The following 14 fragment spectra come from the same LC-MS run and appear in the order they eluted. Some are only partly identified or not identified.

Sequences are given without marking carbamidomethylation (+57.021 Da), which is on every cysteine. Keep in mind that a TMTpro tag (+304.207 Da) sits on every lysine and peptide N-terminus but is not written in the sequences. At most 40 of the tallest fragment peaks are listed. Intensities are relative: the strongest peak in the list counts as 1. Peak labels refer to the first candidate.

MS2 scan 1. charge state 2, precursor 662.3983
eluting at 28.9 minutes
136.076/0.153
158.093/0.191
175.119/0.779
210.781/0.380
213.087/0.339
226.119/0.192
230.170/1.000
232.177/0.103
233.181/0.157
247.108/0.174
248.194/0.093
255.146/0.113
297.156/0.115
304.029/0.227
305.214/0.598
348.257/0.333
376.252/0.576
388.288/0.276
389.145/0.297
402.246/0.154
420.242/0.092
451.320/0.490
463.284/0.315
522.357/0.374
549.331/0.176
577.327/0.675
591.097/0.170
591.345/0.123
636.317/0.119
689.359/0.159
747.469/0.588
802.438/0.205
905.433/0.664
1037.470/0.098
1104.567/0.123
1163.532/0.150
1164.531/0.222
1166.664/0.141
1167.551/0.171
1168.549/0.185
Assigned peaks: 451.320 is y1 +K; 522.357 is y2 +A; 747.469 is y4 +PQ; 376.252 is b1 +A; 463.284 is b2 +S; 577.327 is b3 +N; 802.438 is b5 +PQ; 348.257 is a1; 549.331 is a3; 297.156 is internal PQA; 305.214 is whole tag
Candidate sequences:
* ASNPQAK (95%)
Molecular formula: C45[13C]14H100N12[15N]4O17
Theoretical neutral mass: 1322.7803 Da
Precursor error: +1.3 ppm
Matched intensity: 39%
Neutral mass: 1322.782 Da

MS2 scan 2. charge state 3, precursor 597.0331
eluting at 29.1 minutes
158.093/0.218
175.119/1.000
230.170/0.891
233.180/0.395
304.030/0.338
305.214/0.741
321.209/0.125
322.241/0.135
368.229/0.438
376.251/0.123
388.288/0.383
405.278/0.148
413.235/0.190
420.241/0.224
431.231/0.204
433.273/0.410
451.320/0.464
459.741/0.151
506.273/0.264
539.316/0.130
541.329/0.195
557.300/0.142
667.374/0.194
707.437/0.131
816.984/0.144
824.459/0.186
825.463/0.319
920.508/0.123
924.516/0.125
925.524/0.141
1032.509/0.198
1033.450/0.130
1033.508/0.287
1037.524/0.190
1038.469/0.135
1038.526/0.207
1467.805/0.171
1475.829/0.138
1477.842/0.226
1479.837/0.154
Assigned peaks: 451.320 is y1 +K; 707.437 is y3 +QQ; 433.273 is b1 +Q; 541.329 is b4²⁺ +KTD; 405.278 is a1; 305.214 is whole tag
Candidate sequences:
* QKTDQQK selected as M+1 (30%)
* another sequence or form (70%)
Neutral mass: 1788.077 Da (M+1 peak)

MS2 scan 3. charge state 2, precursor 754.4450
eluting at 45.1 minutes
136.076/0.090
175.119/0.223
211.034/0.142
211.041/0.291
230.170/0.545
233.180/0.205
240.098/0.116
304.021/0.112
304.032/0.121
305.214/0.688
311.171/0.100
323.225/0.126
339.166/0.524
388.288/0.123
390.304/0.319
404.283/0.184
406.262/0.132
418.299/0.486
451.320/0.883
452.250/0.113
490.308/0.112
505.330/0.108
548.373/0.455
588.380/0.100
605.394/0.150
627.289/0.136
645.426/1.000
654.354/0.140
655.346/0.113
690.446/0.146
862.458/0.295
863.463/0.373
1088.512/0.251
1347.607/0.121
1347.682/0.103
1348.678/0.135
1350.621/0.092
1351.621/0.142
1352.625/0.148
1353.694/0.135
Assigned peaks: 451.320 is y1 +K; 548.373 is y2 +P; 645.426 is y3 +P; 418.299 is b1 +L; 505.330 is b2 +S; 862.458 is b5 +QND; 390.304 is a1; 605.394 is a3; 305.214 is whole tag; 863.463 is b5 isotope
Candidate sequences:
* LSQNDPPK selected as M+1 (98%)
Molecular formula: C54[13C]14H113N13[15N]4O20
Theoretical neutral mass: 1505.8699 Da
Matched intensity: 49%
Neutral mass: 1506.875 Da (M+1 peak)

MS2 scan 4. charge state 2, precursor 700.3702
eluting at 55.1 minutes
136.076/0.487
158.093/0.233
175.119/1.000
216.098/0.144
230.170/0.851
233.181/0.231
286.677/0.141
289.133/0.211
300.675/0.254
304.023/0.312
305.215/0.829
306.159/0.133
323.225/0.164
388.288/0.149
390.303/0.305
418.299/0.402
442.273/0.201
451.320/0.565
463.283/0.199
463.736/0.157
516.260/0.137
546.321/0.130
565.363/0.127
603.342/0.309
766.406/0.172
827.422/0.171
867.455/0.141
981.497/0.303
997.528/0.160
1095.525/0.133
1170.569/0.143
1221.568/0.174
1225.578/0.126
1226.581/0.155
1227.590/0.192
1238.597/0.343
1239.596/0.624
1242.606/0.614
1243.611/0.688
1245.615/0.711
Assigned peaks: 175.119 is y1 +R; 306.159 is y2 +M; 546.321 is b3 +PGS; 603.342 is b4 +G; 766.406 is b5 +Y; 867.455 is b6 +T; 981.497 is b7 +N; 158.093 is y1-NH3; 289.133 is y2-NH3; 516.260 is y4-NH3; 136.076 is imm. Y; 305.215 is whole tag
Candidate sequences:
* PGSGYTNIMR (99%)
Molecular formula: C54[13C]7H99N15[15N]2O18S
Theoretical neutral mass: 1398.7250 Da
Precursor error: +0.6 ppm
Matched intensity: 33%
Neutral mass: 1398.726 Da

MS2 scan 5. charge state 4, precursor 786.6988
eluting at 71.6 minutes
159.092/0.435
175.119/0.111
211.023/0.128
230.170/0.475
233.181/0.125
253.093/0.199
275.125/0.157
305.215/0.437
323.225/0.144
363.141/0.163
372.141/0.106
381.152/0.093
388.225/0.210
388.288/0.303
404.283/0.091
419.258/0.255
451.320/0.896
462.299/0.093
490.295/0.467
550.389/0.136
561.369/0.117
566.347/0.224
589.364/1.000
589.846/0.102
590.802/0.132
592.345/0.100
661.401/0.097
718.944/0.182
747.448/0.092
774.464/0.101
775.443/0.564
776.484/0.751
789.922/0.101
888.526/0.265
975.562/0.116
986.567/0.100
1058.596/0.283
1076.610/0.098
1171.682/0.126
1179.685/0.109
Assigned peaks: 451.320 is y1 +K; 566.347 is y2 +D; 776.484 is y4 +PL; 718.944 is y7²⁺ +PMK; 419.258 is b1 +N; 490.295 is b2 +A; 589.364 is b3 +V; 775.443 is b4 +W; 888.526 is b5 +L; 975.562 is b6 +S; 1076.610 is b7 +T; 789.922 is b11²⁺; 774.464 is y8-NH3²⁺; 1058.596 is b7-H2O; 1171.682 is b8-H2O; 462.299 is a2; 561.369 is a3; 747.448 is a4; 253.093 is internal HD; 275.125 is internal HH; 381.152 is internal HDQ; 661.401 is internal PMK; 986.567 is internal PMKPLD; 159.092 is imm. W; 305.215 is whole tag
Candidate sequences:
* NAVWLSTIHHDQPMKPLDK selected as M+1 (99%)
Molecular formula: C124[13C]21H231N31[15N]6O37S
Theoretical neutral mass: 3141.7579 Da
Matched intensity: 75%
Neutral mass: 3142.766 Da (M+1 peak)

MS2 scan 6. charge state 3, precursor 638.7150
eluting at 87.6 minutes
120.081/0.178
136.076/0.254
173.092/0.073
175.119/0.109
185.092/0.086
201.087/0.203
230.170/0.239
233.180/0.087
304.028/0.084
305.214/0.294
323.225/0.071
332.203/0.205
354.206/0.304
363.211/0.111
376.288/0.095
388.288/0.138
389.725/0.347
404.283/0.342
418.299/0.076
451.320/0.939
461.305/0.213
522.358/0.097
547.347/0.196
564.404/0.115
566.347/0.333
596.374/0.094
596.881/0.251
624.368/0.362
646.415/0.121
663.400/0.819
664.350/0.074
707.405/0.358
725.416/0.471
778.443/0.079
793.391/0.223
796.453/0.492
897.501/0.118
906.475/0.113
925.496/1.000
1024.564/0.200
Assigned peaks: 451.320 is y1 +K; 566.347 is y2 +D; 663.400 is y3 +P; 332.203 is y3²⁺; 404.283 is b1 +V; 461.305 is b2 +G; 624.368 is b3 +Y; 725.416 is b4 +T; 796.453 is b5 +A; 925.496 is b6 +E; 1024.564 is b7 +V; 707.405 is b4-H2O; 778.443 is b5-H2O; 376.288 is a1; 596.374 is a3; 897.501 is a6; 173.092 is internal TA; 201.087 is internal AE; 136.076 is imm. Y; 305.214 is whole tag
Candidate sequences:
* VGYTAEVLLPDK selected as M+1 (99%)
Molecular formula: C76[13C]14H147N15[15N]4O25
Theoretical neutral mass: 1912.1167 Da
Matched intensity: 70%
Neutral mass: 1913.123 Da (M+1 peak)

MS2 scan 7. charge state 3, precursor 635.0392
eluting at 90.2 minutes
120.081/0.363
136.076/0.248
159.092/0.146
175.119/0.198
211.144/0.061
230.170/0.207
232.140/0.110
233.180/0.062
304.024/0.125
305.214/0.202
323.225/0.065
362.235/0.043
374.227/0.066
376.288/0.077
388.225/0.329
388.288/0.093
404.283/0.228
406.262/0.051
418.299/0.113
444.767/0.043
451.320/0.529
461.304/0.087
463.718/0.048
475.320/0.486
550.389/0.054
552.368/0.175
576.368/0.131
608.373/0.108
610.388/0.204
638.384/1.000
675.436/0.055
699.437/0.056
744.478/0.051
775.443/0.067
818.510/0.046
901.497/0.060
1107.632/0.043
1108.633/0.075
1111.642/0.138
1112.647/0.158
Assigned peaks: 451.320 is y1 +K; 552.368 is y2 +T; 699.437 is y3 +F; 901.497 is y5 +SD; 404.283 is b1 +V; 475.320 is b2 +A; 638.384 is b3 +Y; 775.443 is b4 +H; 388.225 is b4²⁺; 444.767 is b5²⁺ +L; 376.288 is a1; 610.388 is a3; 120.081 is imm. F; 136.076 is imm. Y; 305.214 is whole tag
Candidate sequences:
* VAYHLLSDFTK selected as M+1 (99%)
Molecular formula: C77[13C]14H142N16[15N]4O23
Theoretical neutral mass: 1901.0908 Da
Matched intensity: 64%
Neutral mass: 1902.096 Da (M+1 peak)

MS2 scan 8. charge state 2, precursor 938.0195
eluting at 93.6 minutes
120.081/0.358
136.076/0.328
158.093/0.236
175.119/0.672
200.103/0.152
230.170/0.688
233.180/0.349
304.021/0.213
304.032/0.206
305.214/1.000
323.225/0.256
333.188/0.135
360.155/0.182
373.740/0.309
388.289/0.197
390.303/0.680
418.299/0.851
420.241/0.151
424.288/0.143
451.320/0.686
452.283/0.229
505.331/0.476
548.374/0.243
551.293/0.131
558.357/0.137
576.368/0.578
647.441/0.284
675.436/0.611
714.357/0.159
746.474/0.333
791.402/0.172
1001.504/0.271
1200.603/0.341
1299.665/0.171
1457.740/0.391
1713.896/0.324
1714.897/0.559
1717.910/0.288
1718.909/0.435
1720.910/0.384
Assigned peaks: 175.119 is y1 +R; 333.188 is y3 +SA; 551.293 is y5 +AF; 714.357 is y6 +Y; 1001.504 is y9 +STV; 1200.603 is y11 +AQ; 1299.665 is y12 +V; 1457.740 is y14 +SA; 418.299 is b1 +L; 505.331 is b2 +S; 576.368 is b3 +A; 675.436 is b4 +V; 746.474 is b5 +A; 158.093 is y1-NH3; 558.357 is b3-H2O; 390.303 is a1; 548.374 is a3; 647.441 is a4; 200.103 is internal AQ; 120.081 is imm. F; 136.076 is imm. Y; 305.214 is whole tag
Candidate sequences:
* LSAVAQSTVYAFSAR (99%)
Molecular formula: C78[13C]7H136N20[15N]2O25
Theoretical neutral mass: 1874.0223 Da
Precursor error: +1.2 ppm
Matched intensity: 60%
Neutral mass: 1874.024 Da

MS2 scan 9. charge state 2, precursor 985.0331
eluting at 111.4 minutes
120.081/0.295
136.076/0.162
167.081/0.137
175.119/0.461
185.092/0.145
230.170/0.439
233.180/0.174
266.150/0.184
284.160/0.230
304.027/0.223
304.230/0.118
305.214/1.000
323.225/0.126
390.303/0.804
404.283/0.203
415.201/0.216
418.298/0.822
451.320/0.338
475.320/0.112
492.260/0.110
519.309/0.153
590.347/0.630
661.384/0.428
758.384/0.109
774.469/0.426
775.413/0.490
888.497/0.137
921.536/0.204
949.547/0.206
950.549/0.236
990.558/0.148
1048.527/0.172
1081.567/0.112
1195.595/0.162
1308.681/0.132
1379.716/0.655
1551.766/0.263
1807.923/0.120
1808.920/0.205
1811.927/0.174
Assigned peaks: 175.119 is y1 +R; 492.260 is y4 +MVS; 775.413 is y7 +PSV; 888.497 is y8 +I; 1048.527 is y9 +C; 1195.595 is y10 +F; 1308.681 is y11 +L; 1379.716 is y12 +A; 1551.766 is y14 +GD; 418.298 is b1 +I; 475.320 is b2 +G; 590.347 is b3 +D; 661.384 is b4 +A; 774.469 is b5 +L; 921.536 is b6 +F; 1081.567 is b7 +C; 758.384 is y7-NH3; 390.303 is a1; 167.081 is internal PS-H2O; 185.092 is internal PS; 266.150 is internal PSV-H2O; 284.160 is internal PSV; 415.201 is internal PSVM; 120.081 is imm. F; 305.214 is whole tag
Candidate sequences:
* IGDALFCIPSVMVSR (99%)
Molecular formula: C81[13C]7H146N20[15N]2O24S2
Theoretical neutral mass: 1968.0497 Da
Precursor error: +1.0 ppm
Matched intensity: 74%
Neutral mass: 1968.052 Da

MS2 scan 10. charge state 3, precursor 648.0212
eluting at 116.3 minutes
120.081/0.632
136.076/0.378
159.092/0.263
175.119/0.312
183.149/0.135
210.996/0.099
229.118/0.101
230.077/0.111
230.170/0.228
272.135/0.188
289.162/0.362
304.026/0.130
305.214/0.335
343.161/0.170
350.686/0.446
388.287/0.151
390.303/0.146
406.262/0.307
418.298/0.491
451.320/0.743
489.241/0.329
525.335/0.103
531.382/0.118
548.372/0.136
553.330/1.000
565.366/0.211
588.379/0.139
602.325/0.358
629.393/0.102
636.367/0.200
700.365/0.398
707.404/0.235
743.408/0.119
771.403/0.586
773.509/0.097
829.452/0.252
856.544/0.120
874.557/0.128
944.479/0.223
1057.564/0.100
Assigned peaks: 175.119 is y1 +R; 289.162 is y2 +N; 489.241 is y4 +AE; 602.325 is y5 +L; 829.452 is y7 +NL; 944.479 is y8 +D; 1057.564 is y9 +L; 406.262 is b1 +T; 553.330 is b2 +F; 700.365 is b3 +M[+15.9949]; 771.403 is b4 +A; 272.135 is y2-NH3; 636.367 is b3-CH4SO; 707.404 is b4-CH4SO; 525.335 is a2; 743.408 is a4; 229.118 is internal LD; 230.077 is internal DN; 343.161 is internal LDN; 120.081 is imm. F; 305.214 is whole tag
Candidate sequences:
* TFM[+15.9949]ALLDNLLAENR selected as M+1 (99%)
Molecular formula: C79[13C]7H142N20[15N]2O26S
Theoretical neutral mass: 1940.0362 Da
Matched intensity: 60%
Neutral mass: 1941.042 Da (M+1 peak)

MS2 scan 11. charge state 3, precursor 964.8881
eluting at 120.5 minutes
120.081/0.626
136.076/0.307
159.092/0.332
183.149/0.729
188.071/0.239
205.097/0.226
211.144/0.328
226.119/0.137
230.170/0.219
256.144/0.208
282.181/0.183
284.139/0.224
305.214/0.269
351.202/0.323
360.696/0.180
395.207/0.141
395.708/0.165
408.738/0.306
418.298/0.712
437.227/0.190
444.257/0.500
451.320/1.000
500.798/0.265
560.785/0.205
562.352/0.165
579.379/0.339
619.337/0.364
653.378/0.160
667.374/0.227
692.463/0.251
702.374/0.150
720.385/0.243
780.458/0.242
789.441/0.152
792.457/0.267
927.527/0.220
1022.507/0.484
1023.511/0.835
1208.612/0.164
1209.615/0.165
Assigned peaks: 451.320 is y1 +K; 653.378 is y3 +SD; 408.738 is b5²⁺; 444.257 is b6²⁺ +A; 500.798 is b7²⁺ +I; 702.374 is b11²⁺; 120.081 is imm. F; 305.214 is whole tag
Candidate sequences:
* GLFHGAIMQSGVALLPDLISDK selected as M+2 (55%)
* another sequence or form (45%)
Neutral mass: 2891.642 Da (M+2 peak)

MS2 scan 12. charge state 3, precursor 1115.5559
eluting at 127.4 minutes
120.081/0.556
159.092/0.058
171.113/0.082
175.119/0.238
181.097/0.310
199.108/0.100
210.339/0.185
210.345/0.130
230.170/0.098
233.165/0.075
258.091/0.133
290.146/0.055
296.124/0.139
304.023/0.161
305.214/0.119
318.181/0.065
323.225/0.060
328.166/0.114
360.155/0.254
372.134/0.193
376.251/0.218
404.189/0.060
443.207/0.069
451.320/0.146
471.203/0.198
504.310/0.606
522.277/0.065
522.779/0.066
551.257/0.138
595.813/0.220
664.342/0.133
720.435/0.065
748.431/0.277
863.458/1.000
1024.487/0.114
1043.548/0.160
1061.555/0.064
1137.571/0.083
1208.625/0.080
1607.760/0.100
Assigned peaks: 175.119 is y1 +R; 290.146 is y2 +D; 404.189 is y3 +N; 551.257 is y4 +F; 664.342 is y5 +L; 1024.487 is y8 +CSI; 1137.571 is y9 +I; 1607.760 is y13; 376.251 is b1 +A; 504.310 is b2 +Q; 748.431 is b4 +PF; 863.458 is b5 +D; 1061.555 is b7 +PT; 1208.625 is b8 +F; 1043.548 is b7-H2O; 720.435 is a4; 171.113 is internal PT-CO; 181.097 is internal PT-H2O; 199.108 is internal PT; 258.091 is internal PC; 360.155 is internal PFD; 372.134 is internal PCN; 471.203 is internal PCNV; 120.081 is imm. F; 305.214 is whole tag
Candidate sequences:
* AQPFDPTFILACAPCNVICSILFNDR selected as M+1 (95%)
* AQPFDPTFILACAPCN[+0.9840]VICSILFNDR (5%)
Either deamidation, or the instrument picked a heavier isotope.
Molecular formula: C143[13C]7H232N36[15N]2O42S3
Theoretical neutral mass: 3342.6524 Da
Matched intensity: 76%
Neutral mass: 3343.646 Da (M+1 peak)

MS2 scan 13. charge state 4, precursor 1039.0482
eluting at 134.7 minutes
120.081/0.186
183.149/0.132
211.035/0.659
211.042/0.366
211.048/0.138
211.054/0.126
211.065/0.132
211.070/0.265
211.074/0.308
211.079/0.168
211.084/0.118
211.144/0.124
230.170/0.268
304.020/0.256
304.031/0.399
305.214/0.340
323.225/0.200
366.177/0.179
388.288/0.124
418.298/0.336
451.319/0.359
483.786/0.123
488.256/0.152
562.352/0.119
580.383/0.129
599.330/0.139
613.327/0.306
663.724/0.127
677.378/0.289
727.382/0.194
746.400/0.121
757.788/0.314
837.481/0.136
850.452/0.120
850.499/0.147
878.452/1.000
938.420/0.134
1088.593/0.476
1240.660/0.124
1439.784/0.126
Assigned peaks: 938.420 is y8; 418.298 is b1 +L; 562.352 is b3 +SG; 677.378 is b4 +D; 878.452 is b6 +SN; 1088.593 is b8 +PL; 613.327 is b9²⁺ +H; 727.382 is b11²⁺ +ID; 746.400 is b5-H2O; 850.452 is a6; 366.177 is internal HID; 120.081 is imm. F; 305.214 is whole tag
Candidate sequences:
* LSGDSNPLHIDPSFASIAGFEKPILHGLCTFGF (90%)
Molecular formula: C179[13C]14H292N42[15N]4O53S
Theoretical neutral mass: 4152.1640 Da
Precursor error: -0.1 ppm
Matched intensity: 40%
Neutral mass: 4152.164 Da

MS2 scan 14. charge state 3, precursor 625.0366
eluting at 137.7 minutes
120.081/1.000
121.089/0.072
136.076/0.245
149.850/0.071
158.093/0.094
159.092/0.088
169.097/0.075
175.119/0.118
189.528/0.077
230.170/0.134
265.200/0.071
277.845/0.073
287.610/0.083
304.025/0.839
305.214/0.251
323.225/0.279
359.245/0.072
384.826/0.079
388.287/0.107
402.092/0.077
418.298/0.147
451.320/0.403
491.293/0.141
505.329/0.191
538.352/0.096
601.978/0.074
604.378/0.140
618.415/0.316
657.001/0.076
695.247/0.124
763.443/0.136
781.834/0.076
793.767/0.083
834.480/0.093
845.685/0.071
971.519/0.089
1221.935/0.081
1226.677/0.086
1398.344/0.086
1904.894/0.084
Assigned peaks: 175.119 is y1 +R; 763.443 is y7; 834.480 is y8 +A; 418.298 is b1 +I; 505.329 is b2 +S; 618.415 is b3 +L; 158.093 is y1-NH3; 120.081 is imm. F; 305.214 is whole tag
Candidate sequences:
* ISLVSSFAASLFLGR selected as M+1 (90%)
Molecular formula: C81[13C]7H143N19[15N]2O23
Theoretical neutral mass: 1871.0841 Da
Matched intensity: 36%
Neutral mass: 1872.088 Da (M+1 peak)

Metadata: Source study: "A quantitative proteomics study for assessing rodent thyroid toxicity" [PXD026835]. The specimen is from Rattus norvegicus. Recorded for this sample: strain: Wistar (RjHan:WI), male; material: liver; fraction: 1. Proteolysis: trypsin. MS/MS on Q Exactive HF, fragmentation by HCD.